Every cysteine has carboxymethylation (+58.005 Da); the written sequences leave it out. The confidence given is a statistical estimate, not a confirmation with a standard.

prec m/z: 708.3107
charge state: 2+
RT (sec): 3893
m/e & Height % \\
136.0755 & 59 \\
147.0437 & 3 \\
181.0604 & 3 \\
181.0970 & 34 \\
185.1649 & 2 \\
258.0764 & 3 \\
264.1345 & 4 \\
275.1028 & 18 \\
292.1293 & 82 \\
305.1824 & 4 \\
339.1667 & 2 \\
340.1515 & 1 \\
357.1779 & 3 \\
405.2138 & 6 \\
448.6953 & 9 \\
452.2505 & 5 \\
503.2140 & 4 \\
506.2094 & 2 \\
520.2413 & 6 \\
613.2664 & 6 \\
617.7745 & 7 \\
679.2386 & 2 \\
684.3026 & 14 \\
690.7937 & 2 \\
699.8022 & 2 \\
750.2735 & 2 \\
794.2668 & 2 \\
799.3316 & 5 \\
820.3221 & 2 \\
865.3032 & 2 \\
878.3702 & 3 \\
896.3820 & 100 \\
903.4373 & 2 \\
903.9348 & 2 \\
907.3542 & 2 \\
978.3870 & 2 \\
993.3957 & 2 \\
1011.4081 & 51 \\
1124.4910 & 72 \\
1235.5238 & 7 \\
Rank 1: YQIDPDACFSAK, confident, 99%
Modifications: only the fixed ones
Precursor error: -0.4 ppm
Share of listed intensity explained: 88%
Bond coverage: 8 of 11
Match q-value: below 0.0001
Order not shown by the fragments: Y1-Q2, S10-K12
What each peak is: imm Y at 136.0755 | a2 at 264.1345 | b2-NH3 at 275.1028 | b2 at 292.1293 | y3 at 305.1824 | internal-QID at 357.1779 | b3 at 405.2138 | y8^2+ at 448.6953 | y4 at 452.2505 | b4-NH3 at 503.2140 | y9^2+ at 506.2094 | b4 at 520.2413 | y5 at 613.2664 | y11-H2O^2+ at 617.7745 | internal-PDACFS at 679.2386 | y6 at 684.3026 | precursor-NH3^2+ at 699.8022 | y7 at 799.3316 | y8-H2O at 878.3702 | y8 at 896.3820 | y9-H2O at 993.3957 | y9 at 1011.4081 | y10 at 1124.4910 | y11-NH3 at 1235.5238

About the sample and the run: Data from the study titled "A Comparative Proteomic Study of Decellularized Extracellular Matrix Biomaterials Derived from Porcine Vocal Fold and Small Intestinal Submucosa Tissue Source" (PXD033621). The biological material was derived from Sus scrofa. The study compares the proteomes of decellularized extracellular matrix (dECM) biomaterials from two porcine tissue sources. Native vocal fold tissue, vocal fold dECM, and a commercial small intestinal submucosa dECM were each analysed in six runs. The digestion used trypsin. The spectra were recorded on Orbitrap Fusion.